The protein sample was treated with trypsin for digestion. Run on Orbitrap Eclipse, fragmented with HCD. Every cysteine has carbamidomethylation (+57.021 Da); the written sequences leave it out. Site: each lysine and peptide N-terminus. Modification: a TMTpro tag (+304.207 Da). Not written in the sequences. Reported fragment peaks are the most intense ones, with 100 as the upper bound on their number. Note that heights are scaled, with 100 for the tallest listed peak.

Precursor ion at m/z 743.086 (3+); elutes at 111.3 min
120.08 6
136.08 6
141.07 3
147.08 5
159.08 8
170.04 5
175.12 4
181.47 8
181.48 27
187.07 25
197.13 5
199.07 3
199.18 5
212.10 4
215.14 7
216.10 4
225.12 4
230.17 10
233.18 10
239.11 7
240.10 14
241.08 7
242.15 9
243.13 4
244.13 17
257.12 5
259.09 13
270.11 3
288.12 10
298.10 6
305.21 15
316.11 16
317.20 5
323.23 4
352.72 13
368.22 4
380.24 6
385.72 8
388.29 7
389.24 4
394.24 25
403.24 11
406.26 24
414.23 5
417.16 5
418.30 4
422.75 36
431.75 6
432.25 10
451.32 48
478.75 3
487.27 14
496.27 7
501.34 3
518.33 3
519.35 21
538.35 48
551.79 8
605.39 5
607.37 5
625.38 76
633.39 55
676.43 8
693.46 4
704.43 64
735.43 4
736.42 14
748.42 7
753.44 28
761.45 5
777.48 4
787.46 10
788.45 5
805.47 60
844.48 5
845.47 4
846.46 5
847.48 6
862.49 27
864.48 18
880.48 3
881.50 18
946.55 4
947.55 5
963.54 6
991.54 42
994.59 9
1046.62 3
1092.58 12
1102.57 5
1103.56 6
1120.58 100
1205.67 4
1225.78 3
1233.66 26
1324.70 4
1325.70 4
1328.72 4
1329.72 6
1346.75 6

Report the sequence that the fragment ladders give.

From precursor m/z 743.086 and charge 3+, the neutral mass comes to 2226.236 Da.

The y series goes from the C-terminus, and its starting value is water plus a proton (19.018):
y1 451.32: +432.30 = K(+304.21)
y2 538.35: +87.03 = S
y3 625.38: +87.03 = S
y4 753.44: +128.06 = Q
y5 881.50: +128.06 = Q
y6 994.59: +113.09 = L/I
Beyond the last y ion, up to the whole peptide (MH+): 1232.65 = a gap, not read here

From the N-terminus, the b series, with one proton (1.007) as its origin:
b1 406.26: +405.25 = T with the terminal +304.21
b2 519.35: +113.09 = L/I
b3 633.39: +114.04 = N
b4 704.43: +71.04 = A
b5 805.47: +101.04 = T
b6 862.49: +57.02 = G
b7 991.54: +129.05 = E
b8 1120.58: +129.04 = E
b9 1233.66: +113.08 = L/I
b10 1346.75: +113.09 = L/I

TLNATGEEIIQQSSK matches; calculated mass 2226.235 Da. Telling L from I takes more than these masses.

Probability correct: 99%
Peaks accounted for:
  451.32 y1
  538.35 y2
  625.38 y3
  753.44 y4
  881.50 y5
  994.59 y6
  406.26 b1
  519.35 b2
  633.39 b3
  704.43 b4
  805.47 b5
  862.49 b6
  991.54 b7
  1120.58 b8
  1233.66 b9
  1346.75 b10
  607.37 y3-H2O
  735.43 y4-H2O
  736.42 y4-NH3
  368.22 y4-H2O++
  864.48 y5-NH3
  432.25 y5-H2O++
  501.34 b2-H2O
  787.46 b5-H2O
  788.45 b5-NH3
  844.48 b6-H2O
  845.47 b6-NH3
  1102.57 b8-H2O
  1103.56 b8-NH3
  1329.72 b10-NH3
  605.39 a3
  676.43 a4
  777.48 a5
  963.54 a7
  1092.58 a8
  1205.67 a9
  141.07 internal-TG-H2O
  159.08 internal-TG
  187.07 internal-GE
  215.14 internal-EI-CO
  216.10 internal-QS
  225.12 internal-EI-H2O
  241.08 internal-EE-H2O
  242.15 internal-IQ
  243.13 internal-EI
  257.12 internal-QQ
  259.09 internal-EE
  270.11 internal-TGE-H2O
  288.12 internal-TGE
  298.10 internal-GEE-H2O
  316.11 internal-GEE
  417.16 internal-TGEE
  305.21 cleaved tag